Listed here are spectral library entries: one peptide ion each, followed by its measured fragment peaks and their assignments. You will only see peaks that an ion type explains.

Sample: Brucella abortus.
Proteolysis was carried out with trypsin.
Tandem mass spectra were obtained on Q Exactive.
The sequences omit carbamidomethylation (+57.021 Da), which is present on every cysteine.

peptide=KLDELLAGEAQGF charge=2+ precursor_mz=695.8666
120.08 <71> (imm F)
159.08 <6> (GE-CO internal)
166.09 <100> (y1)
187.07 <31> (GE internal)
200.10 <46> (AQ internal)
223.11 <65> (y2)
258.11 <34> (AGE internal)
329.15 <17> (EAQ internal)
333.16 <38> (y3-H2O)
334.14 <16> (y3-NH3)
339.20 <6> (b3-H2O)
351.17 <19> (y3)
357.21 <10> (b3)
358.16 <22> (LDE internal)
405.18 <18> (y4-NH3)
471.24 <19> (LDEL internal)
486.25 <8> (b4)
571.35 <8> (a5)
599.34 <29> (b5)
613.33 <9> (b12^2)
684.43 <18> (a6)
712.43 <64> (b6)
755.47 <6> (a7)
783.46 <58> (b7)
840.48 <37> (b8)
951.52 <8> (b9-H2O)
969.53 <89> (b9)
1022.55 <9> (b10-H2O)
1040.56 <44> (b10)
1168.62 <20> (b11)
1208.62 <7> (b12-NH3)
1225.63 <6> (b12)
Conf.: 99%

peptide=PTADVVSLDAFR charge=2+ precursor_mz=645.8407
120.08 <14> (imm F)
171.11 <54> (a2)
173.09 <7> (TA internal)
175.12 <26> (y1)
181.10 <34> (b2-H2O)
252.13 <18> (b3-H2O)
288.12 <17> (TAD internal)
385.17 <69> (b4)
387.19 <6> (TADV internal)
393.22 <41> (y3)
484.24 <20> (b5)
508.26 <9> (y4)
621.33 <7> (y5)
708.37 <67> (y6)
807.44 <89> (y7)
906.51 <49> (y8)
1021.54 <58> (y9)
1092.57 <100> (y10)
1193.62 <75> (y11)
Conf.: 99%

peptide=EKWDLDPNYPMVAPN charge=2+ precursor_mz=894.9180
133.06 <8> (y1)
136.08 <3> (imm Y)
141.10 <3> (AP-CO internal)
159.09 <1> (imm W)
169.10 <8> (AP internal)
201.11 <2> (PM-CO internal)
212.10 <7> (y2-H2O)
229.10 <6> (PM internal)
230.11 <100> (y2)
240.13 <4> (b2-H2O)
284.13 <3> (y3-NH3)
301.15 <18> (y3)
328.17 <7> (PMV internal)
375.17 <6> (PNY internal)
399.21 <7> (PMVA internal)
400.22 <2> (y4)
444.23 <1> (b3)
490.19 <1> (DPNY internal)
530.22 <4> (WDLD internal)
559.25 <1> (b4)
581.27 <1> (b9^2)
628.32 <4> (y6)
629.80 <1> (b10^2)
672.33 <1> (b5)
702.33 <5> (PNYPMV internal)
769.35 <4> (b6-H2O)
787.36 <8> (b6)
998.45 <3> (b8)
1143.52 <4> (b9-H2O)
1144.51 <4> (b9-NH3)
1161.53 <9> (b9)
1389.61 <3> (b11)
1390.61 <3> (b11+i)
1488.69 <4> (b12)
1541.71 <1> (b13-H2O)
1542.70 <3> (b13-NH3)
1559.73 <6> (b13)
Conf.: 99%